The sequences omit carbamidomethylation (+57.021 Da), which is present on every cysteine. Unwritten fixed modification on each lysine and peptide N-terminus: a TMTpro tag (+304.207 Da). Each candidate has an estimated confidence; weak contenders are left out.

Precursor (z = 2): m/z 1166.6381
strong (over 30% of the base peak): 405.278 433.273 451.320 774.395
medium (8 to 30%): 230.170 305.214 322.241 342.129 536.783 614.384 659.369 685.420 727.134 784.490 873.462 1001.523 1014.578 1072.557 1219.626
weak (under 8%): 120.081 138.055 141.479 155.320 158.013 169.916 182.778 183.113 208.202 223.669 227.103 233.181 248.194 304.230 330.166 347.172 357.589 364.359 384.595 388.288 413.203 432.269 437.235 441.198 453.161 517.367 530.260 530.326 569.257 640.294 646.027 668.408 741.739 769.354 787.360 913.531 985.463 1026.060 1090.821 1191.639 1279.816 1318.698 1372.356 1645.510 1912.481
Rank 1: QPEDVQAFVTEVAYK (99%)
Formula: C94[13C]14H168N20[15N]4O32
Calculated monoisotopic mass: 2331.2608 Da
Backbone bonds with an ion: 14 of 14
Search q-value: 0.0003
Protein match: Dihydroxyacetone phosphate acyltransferase (Gnpat, Q9ES71)
Position in protein: 357-371
What each peak is:
120.081  immonium F
227.103  internal-PE
305.214  cleaved tag
330.166  internal-VTE
342.129  internal-PED
347.172  internal-QAF
405.278  a1
433.273  b1
441.198  internal-PEDV
451.320  y1
530.326  b2
569.257  internal-PEDVQ
614.384  y2
640.294  internal-PEDVQA
659.369  b3
685.420  y3
774.395  b4
784.490  y4
873.462  b5
913.531  y5
1001.523  b6
1014.578  y6
1072.557  b7
1191.639  a8
1219.626  b8
1318.698  b9

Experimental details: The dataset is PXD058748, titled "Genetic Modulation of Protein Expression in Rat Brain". Sample from Rattus norvegicus. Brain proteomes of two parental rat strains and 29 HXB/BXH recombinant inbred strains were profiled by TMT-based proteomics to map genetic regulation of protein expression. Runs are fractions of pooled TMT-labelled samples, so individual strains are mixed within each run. The sample: material: whole brain. Protein digestion was performed with trypsin. Acquisition: HCD on Orbitrap Fusion.